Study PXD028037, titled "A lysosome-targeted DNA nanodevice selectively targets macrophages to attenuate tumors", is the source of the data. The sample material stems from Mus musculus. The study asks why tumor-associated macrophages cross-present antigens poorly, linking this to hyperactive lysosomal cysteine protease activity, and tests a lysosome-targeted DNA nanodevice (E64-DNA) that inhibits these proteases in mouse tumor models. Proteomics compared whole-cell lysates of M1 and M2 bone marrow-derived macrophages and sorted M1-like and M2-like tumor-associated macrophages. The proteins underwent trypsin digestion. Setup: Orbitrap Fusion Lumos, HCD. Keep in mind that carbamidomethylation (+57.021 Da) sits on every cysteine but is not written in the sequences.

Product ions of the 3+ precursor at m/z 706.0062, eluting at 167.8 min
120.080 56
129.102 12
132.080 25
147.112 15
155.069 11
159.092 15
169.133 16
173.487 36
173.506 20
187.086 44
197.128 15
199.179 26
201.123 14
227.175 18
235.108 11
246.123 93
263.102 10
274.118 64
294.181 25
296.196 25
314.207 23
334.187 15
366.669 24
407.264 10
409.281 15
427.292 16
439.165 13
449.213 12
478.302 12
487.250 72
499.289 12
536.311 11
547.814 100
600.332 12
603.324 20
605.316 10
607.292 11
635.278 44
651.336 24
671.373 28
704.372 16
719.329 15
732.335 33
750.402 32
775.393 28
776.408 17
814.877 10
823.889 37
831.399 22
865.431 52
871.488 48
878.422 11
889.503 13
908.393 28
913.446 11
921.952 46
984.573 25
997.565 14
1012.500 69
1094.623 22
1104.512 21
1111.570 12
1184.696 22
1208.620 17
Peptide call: SWPVHN[Deamidated]GEPVFDVDEIFK (highly likely, 95%)
Chemical formula: C99H138N22O30
Monoisotopic mass: 2114.9949 Da
Precursor mass error: +0.9 ppm
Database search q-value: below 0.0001
From protein: E3 ubiquitin-protein ligase RNF213 (Rnf213, E9Q555)
Location: 1009-1026
Observed mass: 2114.997 Da
Order not fixed by the main ion series: S1-W2, P3-V4, N6-E8
Peak identities: 147.112 y1; 294.181 y2; 407.264 y3; 536.311 y4; 651.336 y5; 750.402 y6; 865.431 y7; 1012.500 y8; 1111.570 y9; 1208.620 y10; 823.889 y14 2+; 921.952 y16 2+; 274.118 b2; 607.292 b5; 908.393 b8; 1104.512 b10; 129.102 y1-H2O; 814.877 y14-H2O 2+; 913.446 y16-NH3 2+; 246.123 a2; 334.187 int PVH; 449.213 int PVHN[Deamidated]; 635.278 int PVHN[Deamidated]GE; 120.080 F immonium; 159.092 W immonium